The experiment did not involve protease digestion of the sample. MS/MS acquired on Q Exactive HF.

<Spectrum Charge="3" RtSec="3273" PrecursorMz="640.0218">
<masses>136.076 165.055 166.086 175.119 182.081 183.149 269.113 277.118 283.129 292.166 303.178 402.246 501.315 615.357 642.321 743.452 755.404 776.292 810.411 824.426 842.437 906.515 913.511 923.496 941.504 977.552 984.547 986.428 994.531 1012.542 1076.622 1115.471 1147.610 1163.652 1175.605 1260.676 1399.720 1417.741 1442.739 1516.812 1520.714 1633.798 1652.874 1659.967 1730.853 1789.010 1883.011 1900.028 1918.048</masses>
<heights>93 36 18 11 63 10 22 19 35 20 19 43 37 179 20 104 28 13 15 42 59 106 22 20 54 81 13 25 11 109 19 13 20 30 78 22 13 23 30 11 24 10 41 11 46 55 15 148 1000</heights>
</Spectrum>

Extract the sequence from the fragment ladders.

At charge 3+, a precursor m/z of 640.0218 gives a neutral mass of 1917.044 Da.

y series | from C-terminus | start H2O + H+ (19.018):
y1 175.119: +156.101 = R
y(n) 303.178: +128.059 = a gap (could be Q, or A + G, in either order)
y(n) 402.246: +99.068 = V
y(n) 501.315: +99.069 = V
y(n) 615.357: +114.042 = N
y(n) 743.452: +128.095 = K
y(n) 906.515: +163.063 = Y
y(n) 977.552: +71.037 = A
y(n) 1076.622: +99.070 = V
y(n) 1163.652: +87.030 = S
y(n) 1659.967: +496.315 = a gap (residues unknown)
y(n) 1789.010: +129.043 = E
Taking the last y ion from MH+ leaves 129.04 = E

For the b series, read from the N-terminus and start from a proton (1.007):
b(n) 642.321: +641.314 = a gap (residues unknown)
b(n) 755.404: +113.083 = L/I
b(n) 842.437: +87.033 = S
b(n) 941.504: +99.067 = V
b(n) 1012.542: +71.038 = A
b(n) 1175.605: +163.063 = Y
b(n) 1417.741: +242.136 = a gap (could be E + L/I, or K + N, in either order)
b(n) 1516.812: +99.071 = V

From b 642.321, y 1659.967 and the neutral mass: 383.23 = a gap (residues unknown)

What the steps support is EE[383.23]LSVAYKNVV[128.059]R; they leave the rest open. L stands for leucine or isoleucine, which have the same mass.

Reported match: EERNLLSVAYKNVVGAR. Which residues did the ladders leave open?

383.23 Da is RNL, whose residues add up to 383.228.
128.059 Da is GA, whose residues add up to 128.059.
Its calculated mass is 1917.043 Da, and the precursor gives 1917.044.

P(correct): 0.99
Fragment ions:
immonium Y 136.076
y1 175.119
YK internal 292.166
y3 303.178
y4 402.246
y5 501.315
y6 615.357
b5 642.321
y7 743.452
b6 755.404
b7-H2O 824.426
b7 842.437
y8 906.515
a8 913.511
b8-H2O 923.496
b8 941.504
y9 977.552
a9 984.547
b9-H2O 994.531
b9 1012.542
y10 1076.622
a10 1147.610
y11 1163.652
b10 1175.605
b12-H2O 1399.720
b12 1417.741
b13 1516.812
y15 1659.967
y16 1789.010
parent 1918.048